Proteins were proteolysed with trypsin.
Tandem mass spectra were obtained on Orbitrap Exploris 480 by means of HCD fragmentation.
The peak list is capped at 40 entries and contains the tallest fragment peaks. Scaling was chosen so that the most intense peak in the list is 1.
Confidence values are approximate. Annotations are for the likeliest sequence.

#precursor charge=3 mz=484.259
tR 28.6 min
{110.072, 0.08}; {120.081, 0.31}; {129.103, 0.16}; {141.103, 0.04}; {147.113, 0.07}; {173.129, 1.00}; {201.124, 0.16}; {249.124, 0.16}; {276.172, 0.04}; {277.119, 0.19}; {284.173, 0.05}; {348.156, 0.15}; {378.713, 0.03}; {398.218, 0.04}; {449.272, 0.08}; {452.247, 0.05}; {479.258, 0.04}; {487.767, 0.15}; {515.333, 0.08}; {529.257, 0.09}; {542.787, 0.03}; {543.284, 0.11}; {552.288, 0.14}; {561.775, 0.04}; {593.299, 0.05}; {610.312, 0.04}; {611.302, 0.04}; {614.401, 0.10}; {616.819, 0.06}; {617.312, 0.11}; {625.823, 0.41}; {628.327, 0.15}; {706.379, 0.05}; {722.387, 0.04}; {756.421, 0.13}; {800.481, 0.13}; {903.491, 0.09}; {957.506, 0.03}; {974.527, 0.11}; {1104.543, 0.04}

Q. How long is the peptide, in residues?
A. Its length is 12 residues.

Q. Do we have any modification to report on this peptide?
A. No, none.

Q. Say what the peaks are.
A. 147.113 y1 +K | 284.173 y2 +H | 398.218 y3 +N | 529.257 y4 +M | 628.327 y5 +V | 756.421 y6 +K | 378.713 y6++ | 903.491 y7 +F | 452.247 y7++ | 974.527 y8 +A | 487.767 y8++ | 552.288 y9++ +E | 625.823 y10++ +F | 201.124 b2 +SL | 129.103 y1-H2O | 611.302 y5-NH3 | 957.506 y8-NH3 | 479.258 y8-NH3++ | 543.284 y9-H2O++ | 616.819 y10-H2O++ | 617.312 y10-NH3++ | 173.129 a2 | 249.124 FE-CO internal | 276.172 FK internal | 277.119 FE internal | 348.156 FEA internal | 110.072 immonium H | 120.081 immonium F

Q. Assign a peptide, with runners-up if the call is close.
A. SLFEAFKVMNHK [almost certain]

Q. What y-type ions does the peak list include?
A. y1, y2, y3, y4, y5, y6, y7, y8, y9 and y10.

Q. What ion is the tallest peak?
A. It is a2 at m/z 173.129: the first 2 residues (SL), charge 1+, minus CO.